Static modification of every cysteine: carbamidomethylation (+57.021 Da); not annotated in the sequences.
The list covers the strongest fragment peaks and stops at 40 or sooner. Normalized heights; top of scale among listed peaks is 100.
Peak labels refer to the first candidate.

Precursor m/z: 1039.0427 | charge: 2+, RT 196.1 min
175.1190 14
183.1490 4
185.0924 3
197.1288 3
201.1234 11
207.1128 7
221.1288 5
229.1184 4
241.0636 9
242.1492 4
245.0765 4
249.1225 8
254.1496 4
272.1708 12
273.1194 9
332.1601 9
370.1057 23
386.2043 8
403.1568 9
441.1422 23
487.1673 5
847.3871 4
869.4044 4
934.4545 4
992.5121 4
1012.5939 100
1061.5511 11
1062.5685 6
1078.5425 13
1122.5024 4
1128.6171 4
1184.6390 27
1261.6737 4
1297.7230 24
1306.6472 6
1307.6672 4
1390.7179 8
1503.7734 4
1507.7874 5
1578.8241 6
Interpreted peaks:
m/z 1012.5939: y9
m/z 1184.6390: y11
m/z 1297.7230: y12
m/z 175.1190: y1
m/z 272.1708: y2
m/z 332.1601: b3-H2O
m/z 249.1225: b2
m/z 221.1288: a2
m/z 197.1288: int PV
Rank 1: TFTMEGILGDPVFQGVIPR (90%)
Molecular formula: C95H149N23O27S | Theoretical neutral mass: 2076.0714 Da | Precursor mass error: -0.3 ppm | Matched intensity: 48% | Cleavages seen: 6 of 18 | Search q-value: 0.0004 | Protein: Kinesin heavy chain (A0A3Q0KBF8)

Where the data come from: Sample organism: Schistosoma mansoni. The protease here was trypsin.